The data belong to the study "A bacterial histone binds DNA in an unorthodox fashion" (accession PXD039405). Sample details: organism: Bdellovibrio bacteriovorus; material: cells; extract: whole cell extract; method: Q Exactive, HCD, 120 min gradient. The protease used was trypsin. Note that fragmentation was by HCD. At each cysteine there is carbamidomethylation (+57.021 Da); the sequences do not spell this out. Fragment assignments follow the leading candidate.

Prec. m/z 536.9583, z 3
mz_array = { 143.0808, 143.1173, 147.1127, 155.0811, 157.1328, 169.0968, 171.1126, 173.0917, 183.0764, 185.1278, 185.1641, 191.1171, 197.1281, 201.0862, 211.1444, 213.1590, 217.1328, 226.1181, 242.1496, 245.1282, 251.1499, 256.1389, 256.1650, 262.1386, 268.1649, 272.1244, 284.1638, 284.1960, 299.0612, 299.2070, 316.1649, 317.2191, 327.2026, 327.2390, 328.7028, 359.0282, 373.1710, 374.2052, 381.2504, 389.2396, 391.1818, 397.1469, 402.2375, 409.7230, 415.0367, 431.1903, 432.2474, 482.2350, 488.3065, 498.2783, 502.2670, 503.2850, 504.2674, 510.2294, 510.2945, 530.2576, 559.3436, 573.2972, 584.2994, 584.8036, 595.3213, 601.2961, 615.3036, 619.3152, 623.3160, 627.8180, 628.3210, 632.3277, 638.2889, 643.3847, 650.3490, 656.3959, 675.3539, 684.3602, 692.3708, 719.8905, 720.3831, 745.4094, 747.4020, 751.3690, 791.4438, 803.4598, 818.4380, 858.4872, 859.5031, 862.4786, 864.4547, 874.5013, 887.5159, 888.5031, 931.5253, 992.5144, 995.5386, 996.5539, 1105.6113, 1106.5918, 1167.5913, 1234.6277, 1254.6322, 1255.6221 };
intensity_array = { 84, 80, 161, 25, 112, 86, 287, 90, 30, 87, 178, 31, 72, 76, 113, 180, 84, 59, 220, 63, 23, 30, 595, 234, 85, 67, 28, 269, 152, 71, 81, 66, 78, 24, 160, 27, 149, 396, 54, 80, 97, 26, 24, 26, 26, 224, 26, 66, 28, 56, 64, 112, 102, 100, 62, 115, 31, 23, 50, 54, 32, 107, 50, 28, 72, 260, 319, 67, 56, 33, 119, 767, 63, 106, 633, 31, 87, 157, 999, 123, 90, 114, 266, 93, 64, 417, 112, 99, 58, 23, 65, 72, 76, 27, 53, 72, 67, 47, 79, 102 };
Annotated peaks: y1 = 147.1127 | y2 = 262.1386 | y3 = 391.1818 | y4 = 504.2674 | y5 = 632.3277 | y6 = 745.4094 | y7 = 858.4872 | y8 = 995.5386 | y8++ = 498.2783 | y10 = 1167.5913 | y10++ = 584.2994 | y11 = 1254.6322 | y11++ = 627.8180 | y12++ = 684.3602 | y13++ = 719.8905 | b2 = 171.1126 | b3 = 242.1496 | b8 = 751.3690 | b9 = 864.4547 | b11 = 1105.6113 | y3-H2O = 373.1710 | y5-NH3 = 615.3036 | y11-NH3++ = 619.3152 | y12-H2O++ = 675.3539 | a2 = 143.1173 | SGDH internal = 397.1469 | y10++ isotope = 584.8036 | y11++ isotope = 628.3210
Peptide: LGALSGDHLLQIEDK [near certain]
Theoretical neutral mass: 1607.8519 Da; Intensity explained: 26%; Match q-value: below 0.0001; Measured neutral mass: 1607.853 Da
Likely interfering peptide: AALAPFADVAK (2+, m/z 537.30): b2 = 143.0808 | b3 = 256.1650 | y3 = 317.2191 | b4 = 327.2026 | y4 = 432.2474 | y5 = 503.2850 | y6 = 650.3490 | y7 = 747.4020 | y8 = 818.4380 | y9 = 931.5253